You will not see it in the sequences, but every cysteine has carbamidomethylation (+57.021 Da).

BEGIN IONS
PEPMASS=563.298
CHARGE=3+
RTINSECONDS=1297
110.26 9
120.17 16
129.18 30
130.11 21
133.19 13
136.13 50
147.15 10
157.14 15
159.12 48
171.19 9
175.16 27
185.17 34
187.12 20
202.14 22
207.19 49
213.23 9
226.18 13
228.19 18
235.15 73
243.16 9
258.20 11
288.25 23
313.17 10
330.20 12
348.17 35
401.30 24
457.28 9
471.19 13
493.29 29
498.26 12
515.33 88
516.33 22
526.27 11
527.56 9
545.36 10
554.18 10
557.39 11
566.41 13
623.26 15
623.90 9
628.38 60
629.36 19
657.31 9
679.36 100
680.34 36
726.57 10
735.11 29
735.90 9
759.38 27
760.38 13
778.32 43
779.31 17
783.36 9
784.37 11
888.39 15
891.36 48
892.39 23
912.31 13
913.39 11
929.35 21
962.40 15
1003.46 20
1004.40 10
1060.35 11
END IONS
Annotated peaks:
mz,ion
175.16,y1 +R
288.25,y2 +I
401.30,y3 +I
515.33,y4 +N
258.20,y4 2+
628.38,y5 +L
759.38,y6 +M
888.39,y7 +E
1003.46,y8 +D
566.41,y9 2+ +K
623.26,y10 2+ +N
202.14,b2 +SN
330.20,b3 +Q
929.35,b8
157.14,y1-H2O
313.17,b3-NH3
516.33,y4 isotope
629.36,y5 isotope
760.38,y6 isotope
1004.40,y8 isotope
Best hit: SNQLNKDEMLNIIR (0.99)
Modified residues: none | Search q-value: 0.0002 | Taxon: Drosophila melanogaster | Stretches of unproven order: S1-N2

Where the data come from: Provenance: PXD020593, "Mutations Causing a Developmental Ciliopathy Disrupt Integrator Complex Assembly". Species in the dataset: Drosophila melanogaster and Homo sapiens. Sample conditions: strain: S2. Enzyme used for proteolysis: trypsin. Note that the instrument was Orbitrap Fusion. Expect fragment mass errors of up to 0.5 m/z.